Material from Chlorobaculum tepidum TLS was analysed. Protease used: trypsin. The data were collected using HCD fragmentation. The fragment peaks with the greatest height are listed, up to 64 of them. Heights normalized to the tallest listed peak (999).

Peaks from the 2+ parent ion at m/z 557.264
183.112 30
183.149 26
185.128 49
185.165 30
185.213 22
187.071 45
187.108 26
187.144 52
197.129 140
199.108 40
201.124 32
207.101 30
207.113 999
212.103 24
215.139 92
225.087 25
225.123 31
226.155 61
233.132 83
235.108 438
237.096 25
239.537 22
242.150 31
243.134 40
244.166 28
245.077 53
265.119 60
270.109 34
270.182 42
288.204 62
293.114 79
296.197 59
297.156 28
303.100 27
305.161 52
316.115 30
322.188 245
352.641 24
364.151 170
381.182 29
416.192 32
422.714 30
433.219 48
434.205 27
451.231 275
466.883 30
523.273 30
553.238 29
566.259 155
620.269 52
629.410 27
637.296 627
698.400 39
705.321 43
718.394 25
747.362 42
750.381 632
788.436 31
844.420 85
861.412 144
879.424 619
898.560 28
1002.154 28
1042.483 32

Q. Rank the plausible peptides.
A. AYEIADEFR, 0.99

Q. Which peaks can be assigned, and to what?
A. {"internal-IA": 185.13, "internal-AD": 187.07, "a2": 207.11, "internal-EI-CO": 215.14, "internal-EI-H2O": 225.12, "b2": 235.11, "internal-EI": 243.13, "internal-DE": 245.08, "internal-YE-CO": 265.12, "internal-YE": 293.11, "y2-NH3": 305.16, "internal-ADE": 316.12, "y2": 322.19, "b3": 364.15, "y3-H2O": 433.22, "y3-NH3": 434.21, "y3": 451.23, "y4": 566.26, "y5-NH3": 620.27, "y5": 637.30, "y6": 750.38, "y7-H2O": 861.41, "y7": 879.42, "y8": 1042.48}

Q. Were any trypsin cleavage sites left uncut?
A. No site was missed.

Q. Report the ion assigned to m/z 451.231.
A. Peak at m/z 451.231, assigned y3: the last 3 residues (EFR), charge 1+.

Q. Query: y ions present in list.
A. y2, y3, y4, y5, y6, y7 and y8.

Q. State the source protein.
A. Bacteriochlorophyllide d C-8(2)-methyltransferase (bchQ, Q8KBK9), residues 60 to 68.